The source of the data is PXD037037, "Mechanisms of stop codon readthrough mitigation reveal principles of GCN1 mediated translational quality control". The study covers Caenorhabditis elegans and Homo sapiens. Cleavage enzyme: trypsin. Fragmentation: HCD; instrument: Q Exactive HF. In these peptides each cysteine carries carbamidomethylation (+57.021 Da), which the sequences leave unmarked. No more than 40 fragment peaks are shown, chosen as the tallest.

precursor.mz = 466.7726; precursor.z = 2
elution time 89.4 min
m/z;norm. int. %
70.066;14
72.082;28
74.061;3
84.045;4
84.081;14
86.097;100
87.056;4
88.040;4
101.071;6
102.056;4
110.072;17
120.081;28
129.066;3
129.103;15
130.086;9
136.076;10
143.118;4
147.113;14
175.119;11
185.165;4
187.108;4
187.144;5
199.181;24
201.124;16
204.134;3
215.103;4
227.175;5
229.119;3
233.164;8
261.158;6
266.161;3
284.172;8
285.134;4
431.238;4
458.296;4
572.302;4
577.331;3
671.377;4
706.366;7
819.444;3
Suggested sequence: LLFQFHK
How sure: fairly confident, 95%
PTMs: none
Elemental formula: C47H69N11O9
Calculated mass: 931.5280 Da
Matched intensity: 67%
Bonds covered: 5 of 6
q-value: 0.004
Protein: Uncharacterized protein F23B12.7 (F23B12.7, Q19753)
Taxon: Caenorhabditis elegans
Order not shown by the fragments: F3-Q4
Fragment matches: y1 = 147.11, y2 = 284.17, y3 = 431.24, y5 = 706.37, y6 = 819.44, b2 = 227.18, y1-H2O = 129.10, y1-NH3 = 130.09, y2-H2O = 266.16, a2 = 199.18, internal LF-CO = 233.16, internal LF = 261.16, internal FH = 285.13, imm Q-NH3 = 84.05, imm K-NH3 = 84.08, imm L/I = 86.10, imm Q = 101.07, imm H = 110.07, imm F = 120.08